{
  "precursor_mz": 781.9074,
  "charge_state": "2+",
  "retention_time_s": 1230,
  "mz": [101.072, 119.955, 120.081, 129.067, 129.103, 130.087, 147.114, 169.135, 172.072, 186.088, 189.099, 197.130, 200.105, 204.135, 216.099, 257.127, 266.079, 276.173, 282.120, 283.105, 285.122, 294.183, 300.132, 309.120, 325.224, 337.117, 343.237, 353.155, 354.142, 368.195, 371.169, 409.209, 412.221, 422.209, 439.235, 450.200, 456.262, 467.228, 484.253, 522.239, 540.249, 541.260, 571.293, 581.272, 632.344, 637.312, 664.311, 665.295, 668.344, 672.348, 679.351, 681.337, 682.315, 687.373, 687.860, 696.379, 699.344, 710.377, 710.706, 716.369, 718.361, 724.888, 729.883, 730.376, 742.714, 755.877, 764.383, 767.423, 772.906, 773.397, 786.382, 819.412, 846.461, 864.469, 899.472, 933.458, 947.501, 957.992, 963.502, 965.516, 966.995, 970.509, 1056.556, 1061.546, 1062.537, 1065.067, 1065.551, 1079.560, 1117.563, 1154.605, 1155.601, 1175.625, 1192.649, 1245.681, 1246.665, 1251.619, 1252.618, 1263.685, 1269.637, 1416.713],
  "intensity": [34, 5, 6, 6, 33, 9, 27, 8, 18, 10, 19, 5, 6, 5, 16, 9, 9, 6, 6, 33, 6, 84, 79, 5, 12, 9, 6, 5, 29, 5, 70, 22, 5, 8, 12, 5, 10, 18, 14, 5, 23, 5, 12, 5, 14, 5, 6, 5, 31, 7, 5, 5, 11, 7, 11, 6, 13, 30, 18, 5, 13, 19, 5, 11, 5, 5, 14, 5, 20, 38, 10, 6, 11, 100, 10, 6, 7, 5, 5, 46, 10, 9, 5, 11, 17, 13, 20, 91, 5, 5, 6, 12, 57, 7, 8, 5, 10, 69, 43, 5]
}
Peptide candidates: {"NGQALNTPVKMDFK": 0.99}
Modifications: none; Molecular formula: C68H111N19O21S; Monoisotopic mass: 1561.7923 Da; Precursor error: +5.1 ppm; Bond coverage: 13 of 13; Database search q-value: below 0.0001; Source protein: YtkA-like (DEACI_0716, A0A8S0XV77); Precursor neutral mass: 1561.800 Da
Assigned peaks:
* 864.469 = y7
* 1079.560 = y9
* 294.183 = y2
* 300.132 = b3
* 371.169 = b4
* 1263.685 = y11
* 1192.649 = y10
* 965.516 = y8
* 1269.637 = b12
* 773.397 = p-NH3(2+)
* 101.072 = Q immonium
* 283.105 = b3-NH3
* 129.103 = y1-H2O
* 668.344 = y5
* 354.142 = b4-NH3
* 147.114 = y1
* 540.249 = y4
* 409.209 = y3
* 772.906 = p-H2O(2+)
* 724.888 = y13(2+)
* 172.072 = b2
* 467.228 = b5-NH3
* 1062.537 = y9-NH3
* 216.099 = int. NT
* 632.344 = y11(2+)
* 484.253 = b5
* 699.344 = b7
* 718.361 = int. PVKMDF
* 571.293 = int. PVKMD
* 325.224 = int. PVK
* 1175.625 = y10-NH3
* 687.860 = y12-NH3(2+)
* 846.461 = y7-H2O
* 1061.546 = y9-H2O
* 682.315 = b7-NH3
* 186.088 = int. GQ
* 1252.618 = b12-NH3
* 456.262 = a5
* 130.087 = y1-NH3
* 257.127 = int. GQA
* 169.135 = int. PV-CO
* 1246.665 = y11-NH3
* 687.373 = y12-H2O(2+)
* 947.501 = y8-H2O
* 1245.681 = y11-H2O
* 200.105 = int. QA
* 696.379 = y12(2+)
* 282.120 = b3-H2O
* 276.173 = y2-H2O
* 1155.601 = b11 iso1
* 120.081 = F immonium
* 681.337 = b7-H2O
* 522.239 = y4-H2O
* 1154.605 = b11
* 197.130 = int. PV
* 1251.619 = b12-H2O
* 581.272 = b6-NH3
* 412.221 = int. NTPV
* 767.423 = y6
* 1416.713 = b13
* 716.369 = y13-NH3(2+)
* 353.155 = b4-H2O

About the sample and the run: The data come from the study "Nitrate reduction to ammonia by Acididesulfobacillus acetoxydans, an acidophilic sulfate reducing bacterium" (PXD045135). The origin of the sample is Acididesulfobacillus acetoxydans. Conditions of this sample: strain: DSM 29876; material: cells; medium: anoxic basal medium with glycerol and yeast extract; time: mid-exponential phase; treatment: nitrate as electron acceptor (20 mM nitrate). Enzymatic digestion was performed using trypsin. The spectra come from Orbitrap Exploris 480, and fragmentation was by HCD.